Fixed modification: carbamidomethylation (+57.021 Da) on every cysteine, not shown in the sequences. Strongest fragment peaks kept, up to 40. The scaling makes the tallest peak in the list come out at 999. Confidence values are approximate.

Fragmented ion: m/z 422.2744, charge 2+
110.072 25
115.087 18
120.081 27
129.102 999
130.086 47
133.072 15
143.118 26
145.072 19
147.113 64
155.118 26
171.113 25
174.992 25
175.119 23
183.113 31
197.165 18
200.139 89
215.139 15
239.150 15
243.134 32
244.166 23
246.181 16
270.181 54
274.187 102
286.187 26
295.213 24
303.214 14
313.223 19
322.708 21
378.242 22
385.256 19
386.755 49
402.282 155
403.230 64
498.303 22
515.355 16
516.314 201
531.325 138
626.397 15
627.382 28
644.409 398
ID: AKLEVRK
Confidence: 90%
Other candidates: none found
Theoretical neutral mass: 842.5338 Da
Precursor error: +0.5 ppm
Share of listed intensity explained: 73%
Backbone bonds with an ion: 6 of 6
Neutral mass: 842.534 Da
What each peak is: 129.102 -> y_1-18 | 130.086 -> y_1-17 | 147.113 -> y_1 | 183.113 -> b_2-17 | 200.139 -> b_2 | 286.187 -> y_2-17 | 295.213 -> b_3-18 | 303.214 -> y_2 | 313.223 -> b_3 | 322.708 -> y_5^2+ | 378.242 -> y_6-17^2+ | 385.256 -> y_3-17 | 386.755 -> y_6^2+ | 402.282 -> y_3 | 498.303 -> int. LEVR | 531.325 -> y_4 | 626.397 -> y_5-18 | 627.382 -> y_5-17 | 644.409 -> y_5

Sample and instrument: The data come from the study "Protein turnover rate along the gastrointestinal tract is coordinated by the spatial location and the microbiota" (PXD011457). The sample was prepared from Mus musculus. The sample: fraction: SAX fraction pH 11. Digestion protease: trypsin. Fragmentation | HCD.